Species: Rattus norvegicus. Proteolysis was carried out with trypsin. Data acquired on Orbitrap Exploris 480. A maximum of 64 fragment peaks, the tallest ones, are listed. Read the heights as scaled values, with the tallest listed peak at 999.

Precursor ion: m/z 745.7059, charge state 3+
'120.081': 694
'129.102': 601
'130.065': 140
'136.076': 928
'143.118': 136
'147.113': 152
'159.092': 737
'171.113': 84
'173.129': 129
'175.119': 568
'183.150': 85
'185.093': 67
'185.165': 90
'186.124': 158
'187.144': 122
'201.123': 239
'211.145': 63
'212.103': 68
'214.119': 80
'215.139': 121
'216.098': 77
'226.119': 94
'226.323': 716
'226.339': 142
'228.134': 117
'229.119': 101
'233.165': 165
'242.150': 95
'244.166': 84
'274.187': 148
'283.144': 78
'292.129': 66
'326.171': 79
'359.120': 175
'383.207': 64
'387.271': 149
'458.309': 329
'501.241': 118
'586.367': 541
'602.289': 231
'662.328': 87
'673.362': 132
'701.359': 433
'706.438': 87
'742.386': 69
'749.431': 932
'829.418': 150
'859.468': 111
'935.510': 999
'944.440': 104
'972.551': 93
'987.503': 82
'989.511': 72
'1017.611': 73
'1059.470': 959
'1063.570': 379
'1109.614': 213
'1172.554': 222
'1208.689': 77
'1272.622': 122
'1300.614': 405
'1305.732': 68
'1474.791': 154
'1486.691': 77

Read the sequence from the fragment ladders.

The neutral mass of the precursor (m/z 745.7059, 3+) is 2234.096 Da.

y series, read from the C-terminus, beginning at water plus a proton (19.018):
y1 175.119: +156.101 = R
y2 274.187: +99.068 = V
y3 387.271: +113.084 = L/I
y4 458.309: +71.038 = A
y5 586.367: +128.058 = Q
y6 749.431: +163.064 = Y
y7 935.510: +186.079 = W
y8 1063.570: +128.060 = Q
The whole peptide (MH+) lies 1171.53 above the last y ion, matching a gap, not read here

Take a proton (1.007) as the start and read the b series from the N-terminus:
b? 501.241: +500.234 = a gap, not read here
b? 602.289: +101.048 = T
b? 701.359: +99.070 = V
b? 829.418: +128.059 = Q
b? 944.440: +115.022 = D
b? 1059.470: +115.030 = D
b? 1172.554: +113.084 = L/I
b? 1300.614: +128.060 = Q
b? 1486.691: +186.077 = W

Combined: (500.234 Da)TVQDDLQWYQALVR. These steps give only the mass of each gap. I and L are not distinguished.

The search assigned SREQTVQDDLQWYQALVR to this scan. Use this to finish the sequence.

SREQ weighs 500.234, for the gap of 500.234.
The peptide's calculated mass is 2234.108 Da.

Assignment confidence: probable, 90%
Fragment annotation:
  136.08 immonium Y
  159.09 immonium W
  173.13 internal-TV-CO
  175.12 y1
  201.12 internal-TV
  228.13 internal-VQ
  229.12 internal-DL
  242.15 internal-LQ
  274.19 y2
  292.13 internal-YQ
  359.12 internal-QDD
  387.27 y3
  458.31 y4
  501.24 b4
  586.37 y5
  602.29 b5
  673.36 a6
  701.36 b6
  749.43 y6
  829.42 b7
  935.51 y7
  944.44 b8
  1059.47 b9
  1063.57 y8
  1172.55 b10
  1272.62 a11
  1300.61 b11
  1486.69 b12